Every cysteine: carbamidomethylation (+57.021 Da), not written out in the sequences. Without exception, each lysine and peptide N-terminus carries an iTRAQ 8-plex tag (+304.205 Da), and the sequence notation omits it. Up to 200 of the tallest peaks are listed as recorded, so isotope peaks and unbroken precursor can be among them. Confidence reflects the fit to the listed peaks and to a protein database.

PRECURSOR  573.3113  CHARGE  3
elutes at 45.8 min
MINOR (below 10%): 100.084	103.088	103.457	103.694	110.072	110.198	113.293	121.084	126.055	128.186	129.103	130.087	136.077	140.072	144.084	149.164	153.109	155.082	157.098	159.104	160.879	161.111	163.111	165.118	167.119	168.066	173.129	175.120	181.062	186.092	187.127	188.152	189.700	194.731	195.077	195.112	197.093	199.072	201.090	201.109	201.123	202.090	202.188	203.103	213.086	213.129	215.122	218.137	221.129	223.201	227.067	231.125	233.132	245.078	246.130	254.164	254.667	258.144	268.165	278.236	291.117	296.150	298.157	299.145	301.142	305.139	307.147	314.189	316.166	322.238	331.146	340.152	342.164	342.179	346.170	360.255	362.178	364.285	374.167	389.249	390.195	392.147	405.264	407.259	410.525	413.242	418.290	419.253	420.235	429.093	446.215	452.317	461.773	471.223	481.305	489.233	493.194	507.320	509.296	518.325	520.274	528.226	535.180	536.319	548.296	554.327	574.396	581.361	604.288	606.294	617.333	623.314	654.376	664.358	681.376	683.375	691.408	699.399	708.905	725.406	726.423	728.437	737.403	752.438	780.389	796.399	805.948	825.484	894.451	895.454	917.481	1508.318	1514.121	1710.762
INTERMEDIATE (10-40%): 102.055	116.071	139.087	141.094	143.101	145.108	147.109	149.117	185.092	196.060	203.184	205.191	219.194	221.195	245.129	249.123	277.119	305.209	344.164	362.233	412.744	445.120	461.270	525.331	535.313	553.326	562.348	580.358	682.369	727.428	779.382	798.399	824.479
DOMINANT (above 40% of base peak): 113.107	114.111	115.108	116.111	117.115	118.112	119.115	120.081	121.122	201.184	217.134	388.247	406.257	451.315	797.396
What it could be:
1. TFEDPPFEK: confident
Formula: C66[13C]14H120N16[15N]2O23 | Monoisotopic mass: 1716.9184 Da | Error: -3.7 ppm | Bond coverage: 8 of 8 | Precursor neutral mass: 1716.912 Da
Identified fragments:
ion	m/z
imm E	102.055
reporter ion	113.107
reporter ion	114.111
reporter ion	115.108
reporter ion	116.111
reporter ion	117.115
reporter ion	118.112
reporter ion	119.115
reporter ion	121.122
whole tag	305.209
int(PPF)	342.179
int(PFE)	374.167
int(FED)	392.147
b1	406.257
b1 13C	407.259
y4^2	412.744
y4^2 13C	413.242
y1	451.315
y1 13C	452.317
y5^2	461.270
y5^2 13C	461.773
int(PPFE)	471.223
a2	525.331
b2-18	535.313
b2-18 13C	536.319
b2	553.326
b2 13C	554.327
y2-18	562.348
y2	580.358
y2 13C	581.361
a3	654.376
b3-18	664.358
b3	682.369
b3 13C	683.375
y3	727.428
y3 13C	728.437
b4-18	779.382
b4-18 13C	780.389
b4	797.396
b4 13C	798.399
y4	824.479
y4 13C	825.484
b5	894.451
b5 13C	895.454

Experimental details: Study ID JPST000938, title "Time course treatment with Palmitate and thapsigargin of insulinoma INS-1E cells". In terms of species, the sample is from Rattus rattus. Sample details: material: INS-1E insulinoma cells; strain: INS-1E. Protease: trypsin. Instrument: LTQ Orbitrap Velos, HCD.